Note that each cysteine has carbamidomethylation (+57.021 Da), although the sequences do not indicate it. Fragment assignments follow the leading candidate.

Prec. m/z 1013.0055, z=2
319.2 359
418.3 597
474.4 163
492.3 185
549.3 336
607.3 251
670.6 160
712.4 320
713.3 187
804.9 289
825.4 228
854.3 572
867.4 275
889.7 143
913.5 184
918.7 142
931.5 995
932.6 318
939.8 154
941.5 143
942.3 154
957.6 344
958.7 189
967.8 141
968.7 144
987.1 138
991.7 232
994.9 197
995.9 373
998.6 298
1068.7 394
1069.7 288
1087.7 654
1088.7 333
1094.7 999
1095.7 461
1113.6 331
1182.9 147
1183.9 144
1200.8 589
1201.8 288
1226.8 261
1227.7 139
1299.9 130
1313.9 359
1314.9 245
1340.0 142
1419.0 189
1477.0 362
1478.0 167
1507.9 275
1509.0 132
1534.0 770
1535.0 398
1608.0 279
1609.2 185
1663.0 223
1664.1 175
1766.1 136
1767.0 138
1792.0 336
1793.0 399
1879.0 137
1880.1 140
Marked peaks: 492.3 = y(4), 607.3 = y(5), 931.5 = y(8), 1087.7 = y(9), 1200.8 = y(10), 1313.9 = y(11), 1477.0 = y(12), 1608.0 = y(13), 804.9 = y(13)²⁺, 854.3 = y(14)²⁺, 918.7 = y(15)²⁺, 319.2 = b(2), 418.3 = b(3), 549.3 = b(4), 712.4 = b(5), 825.4 = b(6), 1094.7 = b(8), 1419.0 = b(11), 1534.0 = b(12), 1663.0 = b(13), 1792.0 = b(14), 1879.0 = b(15), 474.4 = y(4)-H2O, 913.5 = y(8)-H2O, 713.3 = b(5) iso1, 932.6 = y(8) iso1, 1088.7 = y(9) iso1, 1095.7 = b(8) iso1, 1201.8 = y(10) iso1, 1314.9 = y(11) iso1, 1478.0 = y(12) iso1, 1535.0 = b(12) iso1, 1609.2 = y(13) iso1, 1664.1 = b(13) iso1, 1793.0 = b(14) iso1, 1880.1 = b(15) iso1
Top candidate: [+26.0157]-YEVMYIIRPNIDEESK
Confidence: 0.90
Theoretical neutral mass: 2023.9925 Da
Source protein: Small ribosomal subunit protein bS6 (rpsF, P21468)
Organism: Bacillus subtilis
Order taken from the database: P9-I11

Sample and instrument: The material is from Bacillus subtilis subsp. subtilis str. 168. Sample conditions: strain: 168 trp+; material: cells (intracellular proteins); extract: Lys-C digest; method: LTQ Orbitrap Elite, CID. Fragmentation mode: CID. Fragments were measured at unit resolution, so match them within 0.5 m/z.